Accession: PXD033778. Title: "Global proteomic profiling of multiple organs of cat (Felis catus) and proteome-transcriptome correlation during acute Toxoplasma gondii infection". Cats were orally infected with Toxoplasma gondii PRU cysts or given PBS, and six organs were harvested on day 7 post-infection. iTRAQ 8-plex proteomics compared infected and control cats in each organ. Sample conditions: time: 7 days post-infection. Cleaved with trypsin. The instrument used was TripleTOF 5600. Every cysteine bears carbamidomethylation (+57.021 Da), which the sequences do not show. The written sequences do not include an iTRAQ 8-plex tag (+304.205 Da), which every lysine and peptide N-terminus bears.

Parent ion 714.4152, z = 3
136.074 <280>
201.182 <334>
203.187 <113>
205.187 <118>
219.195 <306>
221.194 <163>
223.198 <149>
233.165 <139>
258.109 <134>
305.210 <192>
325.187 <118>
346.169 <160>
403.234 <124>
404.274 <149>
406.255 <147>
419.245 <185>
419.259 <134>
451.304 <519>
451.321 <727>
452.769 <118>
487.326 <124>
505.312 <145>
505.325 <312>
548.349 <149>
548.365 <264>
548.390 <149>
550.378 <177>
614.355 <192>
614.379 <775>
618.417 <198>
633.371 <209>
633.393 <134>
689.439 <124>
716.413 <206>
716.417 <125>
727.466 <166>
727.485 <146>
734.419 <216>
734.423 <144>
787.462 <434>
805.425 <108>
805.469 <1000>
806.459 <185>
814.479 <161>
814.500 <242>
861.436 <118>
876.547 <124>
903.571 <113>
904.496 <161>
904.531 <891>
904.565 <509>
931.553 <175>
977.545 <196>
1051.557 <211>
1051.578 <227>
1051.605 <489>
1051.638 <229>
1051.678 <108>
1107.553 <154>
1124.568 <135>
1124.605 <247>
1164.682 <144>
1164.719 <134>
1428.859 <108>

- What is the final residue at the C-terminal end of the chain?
  It is lysine (K).

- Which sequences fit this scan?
  TVQTAVFLYSLYK
How sure: 99%

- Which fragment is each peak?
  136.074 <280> imm Y
201.182 <334> none
203.187 <113> none
205.187 <118> none
219.195 <306> none
221.194 <163> none
223.198 <149> none
233.165 <139> none
258.109 <134> none
305.210 <192> tag ion
325.187 <118> none
346.169 <160> none
403.234 <124> none
404.274 <149> none
406.255 <147> b1
419.245 <185> none
419.259 <134> none
451.304 <519> none
451.321 <727> y1
452.769 <118> none
487.326 <124> b2-H2O
505.312 <145> none
505.325 <312> b2
548.349 <149> none
548.365 <264> none
548.390 <149> none
550.378 <177> none
614.355 <192> none
614.379 <775> y2
618.417 <198> none
633.371 <209> none
633.393 <134> b3
689.439 <124> none
716.413 <206> none
716.417 <125> b4-H2O
727.466 <166> y3
727.485 <146> none
734.419 <216> none
734.423 <144> b4
787.462 <434> b5-H2O
805.425 <108> none
805.469 <1000> b5
806.459 <185> none
814.479 <161> none
814.500 <242> y4
861.436 <118> none
876.547 <124> a6
903.571 <113> none
904.496 <161> none
904.531 <891> b6
904.565 <509> none
931.553 <175> none
977.545 <196> y5
1051.557 <211> none
1051.578 <227> none
1051.605 <489> b7
1051.638 <229> none
1051.678 <108> none
1107.553 <154> none
1124.568 <135> none
1124.605 <247> none
1164.682 <144> b8
1164.719 <134> none
1428.859 <108> none

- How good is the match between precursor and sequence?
  Error in ppm: -7.3 (calculated m/z 714.4204).